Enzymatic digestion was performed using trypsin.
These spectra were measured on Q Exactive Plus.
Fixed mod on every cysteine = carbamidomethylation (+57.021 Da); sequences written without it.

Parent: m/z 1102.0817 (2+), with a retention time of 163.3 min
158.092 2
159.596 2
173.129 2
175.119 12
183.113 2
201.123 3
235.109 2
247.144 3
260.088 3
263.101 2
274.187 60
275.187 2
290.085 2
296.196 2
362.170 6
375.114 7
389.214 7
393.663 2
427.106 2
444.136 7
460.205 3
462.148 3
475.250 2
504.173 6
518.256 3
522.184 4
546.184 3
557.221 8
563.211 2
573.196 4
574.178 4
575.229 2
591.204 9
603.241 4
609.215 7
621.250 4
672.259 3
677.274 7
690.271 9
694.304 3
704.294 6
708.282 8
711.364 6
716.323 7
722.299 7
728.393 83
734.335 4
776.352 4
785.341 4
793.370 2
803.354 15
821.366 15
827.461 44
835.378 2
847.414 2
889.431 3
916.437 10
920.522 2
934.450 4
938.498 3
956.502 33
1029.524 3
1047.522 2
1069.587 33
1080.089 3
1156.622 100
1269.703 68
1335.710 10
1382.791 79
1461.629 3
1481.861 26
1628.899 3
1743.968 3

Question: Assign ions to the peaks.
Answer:
| m/z | ion |
|---|---|
| 175.119 | y1 |
| 274.187 | y2 |
| 389.214 | y3 |
| 518.256 | y4 |
| 728.393 | y6 |
| 827.461 | y7 |
| 956.502 | y8 |
| 1069.587 | y9 |
| 1156.622 | y10 |
| 1269.703 | y11 |
| 1382.791 | y12 |
| 1481.861 | y13 |
| 201.123 | b2 |
| 460.205 | b5 |
| 575.229 | b6 |
| 722.299 | b7 |
| 821.366 | b8 |
| 934.450 | b9 |
| 158.092 | y1-NH3 |
| 711.364 | y6-NH3 |
| 938.498 | y8-H2O |
| 183.113 | b2-H2O |
| 557.221 | b6-H2O |
| 704.294 | b7-H2O |
| 803.354 | b8-H2O |
| 916.437 | b9-H2O |
| 1029.524 | b10-H2O |
| 173.129 | a2 |
| 694.304 | a7 |
| 793.370 | a8 |
| 235.109 | int DF-CO |
| 247.144 | int FV |
| 260.088 | int SGD |
| 263.101 | int DF |
| 362.170 | int DFV |
| 375.114 | int SGDD |

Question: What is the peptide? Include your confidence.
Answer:
1. LSSGDDFVLLSLEVPLEDVR [near certain]

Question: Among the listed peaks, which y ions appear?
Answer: y1, y2, y3, y4, y6, y7, y8, y9, y10, y11, y12 and y13.

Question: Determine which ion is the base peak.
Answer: The ion observed at m/z 1156.622 is y10. It represents the last 10 residues (SLEVPLEDVR), charge 1+.

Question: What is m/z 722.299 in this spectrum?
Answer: The signal at m/z 722.299 corresponds to b7, namely the first 7 residues (LSSGDDF), charge 1+.